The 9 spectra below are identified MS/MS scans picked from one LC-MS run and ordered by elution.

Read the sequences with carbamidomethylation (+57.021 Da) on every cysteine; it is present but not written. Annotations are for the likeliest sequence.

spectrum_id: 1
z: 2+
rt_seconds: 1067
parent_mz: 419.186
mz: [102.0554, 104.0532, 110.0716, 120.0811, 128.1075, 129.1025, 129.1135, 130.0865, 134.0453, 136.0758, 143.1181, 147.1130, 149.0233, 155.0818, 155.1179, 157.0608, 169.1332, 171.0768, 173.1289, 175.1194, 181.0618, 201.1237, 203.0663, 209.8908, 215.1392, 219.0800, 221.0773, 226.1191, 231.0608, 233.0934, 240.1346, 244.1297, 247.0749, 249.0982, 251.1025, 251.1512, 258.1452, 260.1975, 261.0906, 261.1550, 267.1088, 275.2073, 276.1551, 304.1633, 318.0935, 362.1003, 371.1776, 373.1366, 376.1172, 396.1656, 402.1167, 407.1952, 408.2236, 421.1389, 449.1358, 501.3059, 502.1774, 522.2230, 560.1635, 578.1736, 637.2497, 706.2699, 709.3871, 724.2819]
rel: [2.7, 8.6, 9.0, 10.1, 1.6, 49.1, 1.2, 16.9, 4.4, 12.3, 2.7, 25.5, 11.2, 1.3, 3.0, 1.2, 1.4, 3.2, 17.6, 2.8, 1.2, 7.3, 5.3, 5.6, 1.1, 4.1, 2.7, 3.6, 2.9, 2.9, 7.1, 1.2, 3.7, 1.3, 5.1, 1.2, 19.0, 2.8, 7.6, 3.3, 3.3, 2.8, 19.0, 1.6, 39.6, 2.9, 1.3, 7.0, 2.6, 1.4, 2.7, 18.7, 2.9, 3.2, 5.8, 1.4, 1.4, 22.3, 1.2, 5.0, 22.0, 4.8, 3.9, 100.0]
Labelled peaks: 724.2819 = y(6) | 129.1025 = y(1)-H2O | 318.0935 = int SDD | 147.1130 = y(1) | 522.2230 = y(4) | 637.2497 = y(5) | 276.1551 = y(2) | 258.1452 = y(2)-H2O | 407.1952 = y(3) | 173.1289 = a(2) | 130.0865 = y(1)-NH3 | 104.0532 = imm. M | 261.0906 = int ME | 201.1237 = b(2) | 449.1358 = int SDDM | 203.0663 = int SD | 706.2699 = y(6)-H2O | 219.0800 = int DM-CO | 247.0749 = int DM | 231.0608 = int DD | 362.1003 = int DDM | 233.0934 = int ME-CO | 102.0554 = imm. E | 376.1172 = int DME
Peptide: ISDDMEK - 0.99
PTMs: none; Matched intensity: 74%; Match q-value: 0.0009; Protein: Threonine synthase (thrC, Q185Q9)

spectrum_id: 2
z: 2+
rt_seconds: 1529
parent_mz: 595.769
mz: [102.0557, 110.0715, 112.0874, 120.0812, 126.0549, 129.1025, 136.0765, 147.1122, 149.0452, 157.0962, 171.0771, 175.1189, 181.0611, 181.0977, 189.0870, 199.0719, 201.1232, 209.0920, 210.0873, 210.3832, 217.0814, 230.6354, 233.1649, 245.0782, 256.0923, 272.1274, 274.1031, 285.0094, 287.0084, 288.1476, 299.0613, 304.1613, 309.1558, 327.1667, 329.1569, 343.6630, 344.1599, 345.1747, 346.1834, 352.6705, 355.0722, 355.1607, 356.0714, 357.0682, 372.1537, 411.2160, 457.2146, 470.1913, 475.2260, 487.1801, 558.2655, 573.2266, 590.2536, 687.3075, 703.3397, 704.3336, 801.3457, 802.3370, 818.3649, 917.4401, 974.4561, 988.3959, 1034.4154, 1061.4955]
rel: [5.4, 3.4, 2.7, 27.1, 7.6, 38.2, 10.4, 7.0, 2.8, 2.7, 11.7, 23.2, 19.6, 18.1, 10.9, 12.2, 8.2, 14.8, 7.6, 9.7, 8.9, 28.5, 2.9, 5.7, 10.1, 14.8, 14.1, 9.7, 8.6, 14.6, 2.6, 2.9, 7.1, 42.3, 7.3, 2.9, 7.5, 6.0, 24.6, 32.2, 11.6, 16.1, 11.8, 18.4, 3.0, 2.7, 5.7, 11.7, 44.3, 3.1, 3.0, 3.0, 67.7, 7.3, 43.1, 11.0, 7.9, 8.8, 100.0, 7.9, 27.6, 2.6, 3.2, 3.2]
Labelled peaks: 818.3649 = y(7) | 590.2536 = y(5) | 475.2260 = y(4) | 703.3397 = y(6) | 129.1025 = int GV-CO | 974.4561 = y(9) | 346.1834 = y(3) | 175.1189 = y(1) | 355.1607 = b(4)-H2O | 274.1031 = b(3) | 199.0719 = b(2)-H2O | 470.1913 = b(5)-H2O | 189.0870 = a(2) | 256.0923 = b(3)-H2O | 217.0814 = b(2) | 917.4401 = y(8) | 801.3457 = y(7)-NH3 | 329.1569 = y(3)-NH3 | 457.2146 = y(4)-H2O | 245.0782 = int DE | 102.0557 = a(1) | 1061.4955 = y(10) | 573.2266 = y(5)-NH3 | 343.6630 = y(6)-NH3²⁺ | 112.0874 = imm. R-NH3 | 157.0962 = int GV
Peptide: ESGVDIDEGNR - 0.99
PTMs: none; Matched intensity: 55%; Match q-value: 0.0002; Protein: Phosphoribosylformylglycinamidine cyclo-ligase (purG, Q18CW2)

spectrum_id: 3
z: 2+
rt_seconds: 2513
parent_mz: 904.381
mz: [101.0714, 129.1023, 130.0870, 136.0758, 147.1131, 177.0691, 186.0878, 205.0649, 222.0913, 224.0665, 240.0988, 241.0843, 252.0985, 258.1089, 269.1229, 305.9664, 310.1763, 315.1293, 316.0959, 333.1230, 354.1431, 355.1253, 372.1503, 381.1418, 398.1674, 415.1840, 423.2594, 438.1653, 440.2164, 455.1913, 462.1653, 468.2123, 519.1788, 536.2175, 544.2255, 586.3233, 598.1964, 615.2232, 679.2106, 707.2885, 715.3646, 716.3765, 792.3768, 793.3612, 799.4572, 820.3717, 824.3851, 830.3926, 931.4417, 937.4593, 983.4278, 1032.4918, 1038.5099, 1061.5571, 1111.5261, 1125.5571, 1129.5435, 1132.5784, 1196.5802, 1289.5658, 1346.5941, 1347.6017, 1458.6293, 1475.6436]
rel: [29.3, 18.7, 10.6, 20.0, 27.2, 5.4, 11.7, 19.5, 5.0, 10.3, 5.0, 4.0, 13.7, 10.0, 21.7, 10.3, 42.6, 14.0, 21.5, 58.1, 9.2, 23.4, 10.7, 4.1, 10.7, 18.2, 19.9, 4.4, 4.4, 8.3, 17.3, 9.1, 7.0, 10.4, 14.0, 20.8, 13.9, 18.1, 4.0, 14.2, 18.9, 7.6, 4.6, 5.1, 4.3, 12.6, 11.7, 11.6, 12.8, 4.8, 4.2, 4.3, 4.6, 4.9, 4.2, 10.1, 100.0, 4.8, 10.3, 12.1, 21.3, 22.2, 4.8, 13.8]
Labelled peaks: 1129.5435 = y(9) | 333.1230 = b(3) | 310.1763 = y(2) | 101.0714 = imm. Q | 147.1131 = y(1) | 1347.6017 = y(11) iso1 | 269.1229 = b(3)-CH4SO | 316.0959 = b(3)-NH3 | 1346.5941 = y(11) | 586.3233 = y(4) | 136.0758 = imm. Y | 423.2594 = y(3) | 205.0649 = b(2) | 715.3646 = y(5) | 129.1023 = y(1)-H2O | 415.1840 = int PTTD | 615.2232 = b(6)-CH4SO | 462.1653 = b(4) | 707.2885 = int PTTDEY | 544.2255 = int PTTDE | 315.1293 = int GQE | 1475.6436 = y(12) | 931.4417 = y(7) | 1289.5658 = y(10) | 186.0878 = int GQ | 830.3926 = y(6) | 398.1674 = b(4)-CH4SO | 372.1503 = int GQEG | 130.0870 = y(1)-NH3 | 258.1089 = int QE | 455.1913 = b(5)-CH4SO | 177.0691 = a(2) | 240.0988 = int QE-H2O | 440.2164 = int YLY | 1032.4918 = y(8) | 1111.5261 = y(9)-H2O | 679.2106 = b(6)
Peptide: M[Oxidation]GQEGCPTTDEYLYK - 0.99
PTMs: oxidation on M1; Matched intensity: 76%; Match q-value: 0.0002; Protein: Peptidase, M24 family (CD630_22610, Q185D0)

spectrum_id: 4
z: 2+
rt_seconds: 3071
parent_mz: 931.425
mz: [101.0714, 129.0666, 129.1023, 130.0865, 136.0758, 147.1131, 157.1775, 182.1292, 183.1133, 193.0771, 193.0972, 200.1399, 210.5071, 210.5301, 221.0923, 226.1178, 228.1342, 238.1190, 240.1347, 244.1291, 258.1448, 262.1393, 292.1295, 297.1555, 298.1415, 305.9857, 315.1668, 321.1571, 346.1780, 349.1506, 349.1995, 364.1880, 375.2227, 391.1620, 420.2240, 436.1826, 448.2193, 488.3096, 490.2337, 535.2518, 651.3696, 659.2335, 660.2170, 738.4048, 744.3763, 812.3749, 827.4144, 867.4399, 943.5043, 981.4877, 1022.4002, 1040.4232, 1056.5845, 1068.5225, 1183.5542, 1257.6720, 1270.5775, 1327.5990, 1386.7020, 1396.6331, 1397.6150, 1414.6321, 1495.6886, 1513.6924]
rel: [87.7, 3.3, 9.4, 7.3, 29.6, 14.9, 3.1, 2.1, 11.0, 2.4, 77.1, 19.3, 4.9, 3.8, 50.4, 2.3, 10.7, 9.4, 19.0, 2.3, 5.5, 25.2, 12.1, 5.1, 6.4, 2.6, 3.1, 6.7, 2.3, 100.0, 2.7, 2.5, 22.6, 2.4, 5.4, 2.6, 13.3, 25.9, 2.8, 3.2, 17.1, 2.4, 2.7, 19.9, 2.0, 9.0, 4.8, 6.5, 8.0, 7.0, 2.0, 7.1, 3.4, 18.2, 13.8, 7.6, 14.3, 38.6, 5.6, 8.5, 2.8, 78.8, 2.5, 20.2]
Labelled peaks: 349.1506 = b(3) | 101.0714 = imm. Q | 1414.6321 = y(13) | 193.0972 = a(2) | 221.0923 = b(2) | 1327.5990 = y(12) | 136.0758 = imm. Y | 488.3096 = y(4) | 262.1393 = y(2) | 375.2227 = y(3) | 1513.6924 = y(14) | 738.4048 = y(6) | 200.1399 = int QV-CO | 1068.5225 = y(9) | 651.3696 = y(5) | 147.1131 = y(1) | 1270.5775 = y(11) | 1183.5542 = y(10) | 448.2193 = b(4) | 292.1295 = int YQ | 228.1342 = int QV | 129.1023 = y(1)-H2O | 812.3749 = y(15)-H2O²⁺ | 1396.6331 = y(13)-H2O | 130.0865 = y(1)-NH3 | 981.4877 = y(8) | 321.1571 = a(3) | 867.4399 = y(7) | 420.2240 = a(4) | 297.1555 = int QVS-H2O | 535.2518 = b(5) | 315.1668 = int QVS | 1397.6150 = y(13)-NH3 | 364.1880 = int SYL | 1495.6886 = y(14)-H2O | 244.1291 = y(2)-H2O | 346.1780 = int SYL-H2O
Peptide: GYQVSGSDSNESYLLDK - 0.99
PTMs: none; Matched intensity: 86%; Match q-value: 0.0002; Protein: UDP-N-acetylmuramate--L-alanine ligase (murC, Q181B7)

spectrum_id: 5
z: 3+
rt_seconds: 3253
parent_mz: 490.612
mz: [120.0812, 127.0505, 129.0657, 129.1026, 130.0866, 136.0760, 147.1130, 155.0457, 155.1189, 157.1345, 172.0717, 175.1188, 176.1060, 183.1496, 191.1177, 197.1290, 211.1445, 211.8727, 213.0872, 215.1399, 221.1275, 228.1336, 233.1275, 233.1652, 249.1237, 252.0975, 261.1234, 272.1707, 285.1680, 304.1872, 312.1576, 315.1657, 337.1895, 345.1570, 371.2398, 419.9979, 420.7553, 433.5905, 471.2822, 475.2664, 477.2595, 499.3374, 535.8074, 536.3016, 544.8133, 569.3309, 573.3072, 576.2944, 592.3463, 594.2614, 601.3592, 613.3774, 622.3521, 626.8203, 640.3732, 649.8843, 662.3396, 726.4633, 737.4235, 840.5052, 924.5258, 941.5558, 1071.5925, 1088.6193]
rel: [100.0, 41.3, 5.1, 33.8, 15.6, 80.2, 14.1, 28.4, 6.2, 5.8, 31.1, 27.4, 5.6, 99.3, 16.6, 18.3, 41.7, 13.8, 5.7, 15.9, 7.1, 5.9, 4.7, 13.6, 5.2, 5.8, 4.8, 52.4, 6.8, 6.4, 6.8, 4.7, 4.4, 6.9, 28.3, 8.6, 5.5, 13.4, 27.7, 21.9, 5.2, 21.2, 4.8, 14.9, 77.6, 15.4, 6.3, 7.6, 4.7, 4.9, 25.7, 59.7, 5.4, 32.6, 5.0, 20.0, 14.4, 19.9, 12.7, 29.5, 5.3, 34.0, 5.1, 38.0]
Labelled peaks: 120.0812 = imm. F | 183.1496 = int PI-CO | 544.8133 = y(9)²⁺ | 613.3774 = y(5) | 272.1707 = y(2) | 211.1445 = int PI | 1088.6193 = y(9) | 941.5558 = y(8) | 172.0717 = b(2) | 840.5052 = y(7) | 155.0457 = b(2)-NH3 | 371.2398 = y(3) | 471.2822 = y(8)²⁺ | 175.1188 = y(1) | 601.3592 = y(10)²⁺ | 499.3374 = y(4) | 649.8843 = y(11)²⁺ | 726.4633 = y(6) | 197.1290 = int VP | 536.3016 = y(9)-NH3²⁺ | 433.5905 = y(11)³⁺ | 221.1275 = int FT-CO | 573.3072 = int PIFTN | 228.1336 = int NI | 252.0975 = b(3)-NH3 | 420.7553 = y(7)²⁺ | 924.5258 = y(8)-NH3 | 249.1237 = int FT | 1071.5925 = y(9)-NH3 | 535.8074 = y(9)-H2O²⁺ | 592.3463 = y(10)-H2O²⁺
Peptide: GNPIFTNINKVPR - 0.99
PTMs: none; Matched intensity: 66%; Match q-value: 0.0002; Protein: Oxidoreductase (CD630_28680, Q183V4)

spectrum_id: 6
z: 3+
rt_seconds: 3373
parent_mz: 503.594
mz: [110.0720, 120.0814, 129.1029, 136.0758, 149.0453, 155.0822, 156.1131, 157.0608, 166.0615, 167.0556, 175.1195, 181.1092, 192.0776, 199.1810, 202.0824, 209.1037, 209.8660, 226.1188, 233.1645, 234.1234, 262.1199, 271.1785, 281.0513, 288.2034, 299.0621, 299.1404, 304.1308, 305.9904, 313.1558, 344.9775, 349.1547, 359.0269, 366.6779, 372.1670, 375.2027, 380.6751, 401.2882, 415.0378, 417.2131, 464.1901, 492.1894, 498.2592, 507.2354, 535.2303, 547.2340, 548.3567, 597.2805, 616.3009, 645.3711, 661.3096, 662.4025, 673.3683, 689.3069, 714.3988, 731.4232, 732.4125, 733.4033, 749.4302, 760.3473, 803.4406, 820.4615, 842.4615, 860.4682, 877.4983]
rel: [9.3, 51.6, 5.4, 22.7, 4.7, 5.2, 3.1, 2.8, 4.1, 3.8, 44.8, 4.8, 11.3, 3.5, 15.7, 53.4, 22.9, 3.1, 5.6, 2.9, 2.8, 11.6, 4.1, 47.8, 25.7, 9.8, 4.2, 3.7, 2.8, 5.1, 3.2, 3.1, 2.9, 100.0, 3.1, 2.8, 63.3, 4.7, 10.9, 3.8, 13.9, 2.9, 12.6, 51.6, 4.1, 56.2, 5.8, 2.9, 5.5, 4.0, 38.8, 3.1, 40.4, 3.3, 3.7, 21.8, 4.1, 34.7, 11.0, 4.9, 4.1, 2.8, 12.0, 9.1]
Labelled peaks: 372.1670 = b(3) | 401.2882 = y(3) | 548.3567 = y(4) | 209.1037 = b(2) | 120.0814 = imm. F | 535.2303 = b(4) | 288.2034 = y(2) | 175.1195 = y(1) | 689.3069 = b(6) | 662.4025 = y(5) | 749.4302 = y(6) | 136.0758 = imm. Y | 732.4125 = y(6)-NH3 | 202.0824 = int SN | 507.2354 = a(4) | 860.4682 = y(8)-NH3 | 271.1785 = y(2)-NH3 | 760.3473 = b(7) | 110.0720 = imm. H | 877.4983 = y(8) | 645.3711 = y(5)-NH3 | 155.0822 = int PG | 803.4406 = y(7)-NH3 | 181.1092 = a(2) | 820.4615 = y(7) | 661.3096 = a(6) | 464.1901 = int HYY | 731.4232 = y(6)-H2O | 375.2027 = int NFI | 226.1188 = int PGA | 234.1234 = int NF-CO | 380.6751 = b(7)²⁺ | 262.1199 = int NF
Peptide: AHYYPGASNFIIR - 0.99
PTMs: none; Matched intensity: 80%; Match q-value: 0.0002; Protein: Coenzyme A disulfide reductase (CoA-disulfide reductase) (CoADR) (CD630_17970, Q187A7)

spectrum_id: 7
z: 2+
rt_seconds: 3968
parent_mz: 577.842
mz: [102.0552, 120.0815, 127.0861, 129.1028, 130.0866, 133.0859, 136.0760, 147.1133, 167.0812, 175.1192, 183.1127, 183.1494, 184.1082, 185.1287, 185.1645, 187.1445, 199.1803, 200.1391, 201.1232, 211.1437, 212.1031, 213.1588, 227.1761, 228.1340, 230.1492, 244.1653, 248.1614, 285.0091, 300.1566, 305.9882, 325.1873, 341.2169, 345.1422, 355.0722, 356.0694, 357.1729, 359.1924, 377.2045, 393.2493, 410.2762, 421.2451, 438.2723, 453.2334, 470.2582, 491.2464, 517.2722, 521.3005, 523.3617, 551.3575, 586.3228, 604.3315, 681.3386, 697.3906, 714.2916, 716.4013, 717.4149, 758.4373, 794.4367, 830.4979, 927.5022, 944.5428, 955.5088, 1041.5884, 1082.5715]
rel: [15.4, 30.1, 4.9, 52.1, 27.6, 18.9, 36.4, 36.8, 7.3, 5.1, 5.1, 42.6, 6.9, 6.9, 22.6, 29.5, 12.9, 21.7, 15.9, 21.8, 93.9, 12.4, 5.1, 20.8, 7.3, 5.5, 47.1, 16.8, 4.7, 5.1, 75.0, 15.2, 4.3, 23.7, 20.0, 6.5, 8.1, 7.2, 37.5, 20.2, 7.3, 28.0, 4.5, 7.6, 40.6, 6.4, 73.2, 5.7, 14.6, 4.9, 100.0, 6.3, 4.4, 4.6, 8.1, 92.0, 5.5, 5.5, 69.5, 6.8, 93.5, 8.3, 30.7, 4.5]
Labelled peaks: 604.3315 = y(5) | 212.1031 = int PN | 944.5428 = y(8) | 717.4149 = y(6) | 325.1873 = b(3) | 521.3005 = y(9)²⁺ | 830.4979 = y(7) | 129.1028 = y(1)-H2O | 248.1614 = y(2) | 183.1494 = a(2) | 491.2464 = y(4) | 147.1133 = y(1) | 1041.5884 = y(9) | 438.2723 = b(4) | 130.0866 = y(1)-NH3 | 211.1437 = b(2) | 200.1391 = int NL-CO | 228.1340 = int NL | 410.2762 = a(4) | 102.0552 = imm. E | 341.2169 = int NLI | 551.3575 = b(5) | 199.1803 = int LI-CO | 359.1924 = y(3)-H2O | 470.2582 = int ILNE | 230.1492 = y(2)-H2O | 421.2451 = b(4)-NH3 | 377.2045 = y(3) | 184.1082 = int PN-CO | 523.3617 = a(5) | 227.1761 = int LI | 586.3228 = y(5)-H2O | 345.1422 = int NET
Peptide: LPNLILNETK - 0.99
PTMs: none; Matched intensity: 75%; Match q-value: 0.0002; Protein: Transcription antiterminator, PTS operon regulator (CD630_30310, Q184L9)

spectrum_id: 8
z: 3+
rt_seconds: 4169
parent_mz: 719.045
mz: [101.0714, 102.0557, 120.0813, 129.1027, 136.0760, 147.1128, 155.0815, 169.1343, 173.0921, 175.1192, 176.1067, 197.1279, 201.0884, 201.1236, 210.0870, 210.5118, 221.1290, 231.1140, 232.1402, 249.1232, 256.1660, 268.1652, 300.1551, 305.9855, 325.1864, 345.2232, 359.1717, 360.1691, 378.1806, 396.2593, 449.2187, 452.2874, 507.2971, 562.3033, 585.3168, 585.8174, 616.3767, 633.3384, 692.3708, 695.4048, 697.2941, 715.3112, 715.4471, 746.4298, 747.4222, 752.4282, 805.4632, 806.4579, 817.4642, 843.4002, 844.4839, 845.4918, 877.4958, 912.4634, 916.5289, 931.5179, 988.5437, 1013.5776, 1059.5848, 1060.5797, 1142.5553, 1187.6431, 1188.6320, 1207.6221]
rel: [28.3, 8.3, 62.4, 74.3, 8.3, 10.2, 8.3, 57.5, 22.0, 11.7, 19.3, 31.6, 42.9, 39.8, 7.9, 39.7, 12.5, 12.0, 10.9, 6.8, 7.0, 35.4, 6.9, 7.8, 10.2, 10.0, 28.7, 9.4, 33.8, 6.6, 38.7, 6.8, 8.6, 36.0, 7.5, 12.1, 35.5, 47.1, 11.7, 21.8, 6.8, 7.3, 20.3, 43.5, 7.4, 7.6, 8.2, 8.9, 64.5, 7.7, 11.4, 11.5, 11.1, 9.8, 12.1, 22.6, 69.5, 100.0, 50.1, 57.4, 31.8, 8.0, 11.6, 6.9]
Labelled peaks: 1013.5776 = y(10) | 129.1027 = y(1)-H2O | 817.4642 = y(8) | 633.3384 = y(6) | 746.4298 = y(7) | 201.0884 = b(2) | 201.1236 = y(2)-NH3 | 449.2187 = y(4) | 562.3033 = y(5) | 268.1652 = int PAV | 378.1806 = y(3) | 1142.5553 = b(11) | 173.0921 = a(2) | 695.4048 = b(7) | 916.5289 = y(9) | 147.1128 = y(1) | 325.1864 = int PAVG | 912.4634 = b(9) | 360.1691 = y(3)-H2O | 507.2971 = y(10)²⁺ | 102.0557 = imm. E | 752.4282 = b(8) | 256.1660 = int ALA | 300.1551 = b(3) | 452.2874 = int PVALA | 396.2593 = int VKPA
Peptide: AEVKPAVGCTEPVALALACAK - 0.99
PTMs: only the fixed ones; Matched intensity: 49%; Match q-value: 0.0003; Protein: UPF0597 protein CD630_32320 (CD630_32320, Q17ZX7)

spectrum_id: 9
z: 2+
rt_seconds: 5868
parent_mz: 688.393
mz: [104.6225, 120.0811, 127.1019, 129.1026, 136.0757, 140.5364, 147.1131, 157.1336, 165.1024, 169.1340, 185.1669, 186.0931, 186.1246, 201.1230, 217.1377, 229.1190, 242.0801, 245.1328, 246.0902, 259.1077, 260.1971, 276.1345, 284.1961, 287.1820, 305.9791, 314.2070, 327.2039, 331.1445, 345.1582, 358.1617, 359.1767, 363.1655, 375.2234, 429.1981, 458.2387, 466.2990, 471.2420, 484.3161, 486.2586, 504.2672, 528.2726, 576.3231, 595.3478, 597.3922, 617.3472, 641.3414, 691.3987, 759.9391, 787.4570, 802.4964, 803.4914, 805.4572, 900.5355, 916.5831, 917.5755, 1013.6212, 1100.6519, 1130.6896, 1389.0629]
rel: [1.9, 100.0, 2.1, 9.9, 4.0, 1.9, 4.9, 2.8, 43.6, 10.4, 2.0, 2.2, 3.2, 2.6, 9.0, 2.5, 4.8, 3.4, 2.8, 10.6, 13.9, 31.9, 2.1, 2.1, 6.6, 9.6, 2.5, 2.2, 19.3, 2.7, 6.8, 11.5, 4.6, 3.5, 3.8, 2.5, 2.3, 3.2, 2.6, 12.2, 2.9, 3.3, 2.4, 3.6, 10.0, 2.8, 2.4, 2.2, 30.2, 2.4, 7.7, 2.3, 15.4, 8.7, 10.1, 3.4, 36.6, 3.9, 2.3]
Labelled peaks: 120.0811 = imm. F | 1100.6519 = y(10) | 276.1345 = b(2) | 787.4570 = y(7) | 345.1582 = b(3)-H2O | 900.5355 = y(8) | 260.1971 = y(2) | 504.2672 = y(4) | 363.1655 = b(3) | 259.1077 = b(2)-NH3 | 617.3472 = y(5) | 129.1026 = y(1)-H2O | 314.2070 = int SLL | 147.1131 = y(1) | 375.2234 = y(3) | 458.2387 = b(4)-H2O | 429.1981 = int AIED | 1013.6212 = y(9) | 358.1617 = int IED | 201.1230 = int SL | 486.2586 = y(4)-H2O | 229.1190 = int DL | 471.2420 = int IEDL | 284.1961 = int LVA
Peptide: FQSLLVAIEDLK - 0.99
PTMs: none; Matched intensity: 66%; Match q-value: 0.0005; Protein: Aldehyde-alcohol dehydrogenase (adhE1, Q184F6)

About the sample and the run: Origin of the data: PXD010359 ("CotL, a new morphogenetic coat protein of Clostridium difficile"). Source species: Clostridioides difficile 630. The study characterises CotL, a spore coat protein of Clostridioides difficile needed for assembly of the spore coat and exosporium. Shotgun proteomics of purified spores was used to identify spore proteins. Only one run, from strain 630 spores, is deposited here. Sample conditions: strain: 630; material: spores; extract: total spore proteins, urea 8 M. Cleavage enzyme: trypsin. Instrument: Q Exactive HF (fragmentation by HCD).